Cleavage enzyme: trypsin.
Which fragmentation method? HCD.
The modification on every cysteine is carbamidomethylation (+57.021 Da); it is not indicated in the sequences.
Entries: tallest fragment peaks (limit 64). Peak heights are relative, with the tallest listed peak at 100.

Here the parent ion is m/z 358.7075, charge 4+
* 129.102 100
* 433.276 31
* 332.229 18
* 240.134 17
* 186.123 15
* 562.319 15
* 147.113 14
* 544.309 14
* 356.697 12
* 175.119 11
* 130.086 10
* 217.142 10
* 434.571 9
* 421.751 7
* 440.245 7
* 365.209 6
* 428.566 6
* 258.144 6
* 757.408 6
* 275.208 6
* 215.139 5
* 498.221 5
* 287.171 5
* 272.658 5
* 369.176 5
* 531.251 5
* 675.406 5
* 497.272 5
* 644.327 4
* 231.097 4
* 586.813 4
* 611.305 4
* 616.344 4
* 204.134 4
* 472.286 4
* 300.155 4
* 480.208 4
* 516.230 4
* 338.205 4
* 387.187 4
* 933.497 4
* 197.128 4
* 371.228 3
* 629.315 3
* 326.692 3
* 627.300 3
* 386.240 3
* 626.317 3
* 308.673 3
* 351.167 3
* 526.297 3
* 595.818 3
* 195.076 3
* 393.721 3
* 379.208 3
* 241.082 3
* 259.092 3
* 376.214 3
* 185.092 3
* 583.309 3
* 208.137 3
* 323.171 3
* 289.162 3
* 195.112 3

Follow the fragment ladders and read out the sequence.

The precursor has m/z 358.7075 and charge 4+, which gives a neutral mass of 1430.801 Da.

y ladder as read from the C-terminus, with water plus a proton (19.018) as the base:
y1 147.113: +128.095 = K
y2 275.208: +128.095 = K
y3 332.229: +57.021 = G
y4 433.276: +101.047 = T
y5 562.319: +129.043 = E
y6 675.406: +113.087 = L/I
y8 933.497: +258.091 = maybe E + E
MH+ exceeds the last y ion by 498.31, corresponding to an unassigned stretch

The b ions, taken from the N-terminus, build up from a proton (1.007):
b? 371.228: +370.221 = an unassigned stretch
b? 757.408: +386.180 = an unassigned stretch

Joining the ladders at b 371.228 and y 933.497: 128.09 = K

What the steps support is [gap 370.221]K[gap 258.091]LETGKK; they leave the rest open. I and L are not distinguished.

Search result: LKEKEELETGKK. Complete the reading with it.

Gap 370.221 -> LKE (370.222)
Gap 258.091 -> EE (258.085)
The whole peptide comes to 1430.798 Da, against 1430.801 measured.

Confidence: 99%
Ions assigned: 129.102 is y1-H2O+; 130.086 is y1-NH3+; 147.113 is y1+; 208.137 is y4-H2O++; 217.142 is y4++; 272.658 is y5-H2O++; 275.208 is y2+; 287.171 is TGK internal; 332.229 is y3+; 338.205 is y6++; 369.176 is EKE-H2O internal; 371.228 is b3+; 379.208 is b6++; 386.240 is KEK internal; 387.187 is EKE internal; 393.721 is y7-H2O++; 433.276 is y4+; 440.245 is y11+++; 516.230 is EKEE internal; 544.309 is y5-H2O+; 562.319 is y5+; 586.813 is y10-H2O++; 595.818 is y10++; 675.406 is y6+; 757.408 is b6+; 933.497 is y8+